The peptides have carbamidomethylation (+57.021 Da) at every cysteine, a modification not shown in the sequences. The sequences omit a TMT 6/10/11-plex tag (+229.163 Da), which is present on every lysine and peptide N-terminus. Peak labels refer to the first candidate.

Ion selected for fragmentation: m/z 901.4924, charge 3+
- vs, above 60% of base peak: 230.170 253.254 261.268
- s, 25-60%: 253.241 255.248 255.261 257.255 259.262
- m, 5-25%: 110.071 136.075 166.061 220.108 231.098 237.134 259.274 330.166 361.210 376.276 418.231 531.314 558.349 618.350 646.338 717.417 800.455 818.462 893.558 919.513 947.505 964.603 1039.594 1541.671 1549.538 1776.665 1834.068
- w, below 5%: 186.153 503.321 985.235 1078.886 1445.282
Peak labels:
y1+ +K	376.276
y3+ +CK	893.558
y4+ +A	964.603
b1+ +M	361.210
b2+ +G	418.231
b3+ +L	531.314
b4+ +S	618.350
b5+ +V	717.417
b6+ +T	818.462
b7+ +E	947.505
b6-H2O+	800.455
a3+	503.321
a7+	919.513
int. VTE	330.166
Imm-Y	136.075
whole tag	230.170
Assignment: MGLSVTEVTEGYELACKK - 99%
Mods: only the fixed ones
Formula: C110[13C]12H203N24[15N]3O36S2
Precursor mass error: -3.2 ppm
Bond coverage: 10 of 17
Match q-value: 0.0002
Taxon: Mytilus galloprovincialis

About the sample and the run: This sample is of Mytilus galloprovincialis origin. Sample details: material: oocytes; multiplexed conditions: seawater control, DMSO 1.5 M, ethylene glycol 1.5 M, each cryoprotectant with flash freezing or monitored slow freezing; fraction: 5. Proteins were subjected to digestion with trypsin. Acquisition was done on LTQ Orbitrap Elite.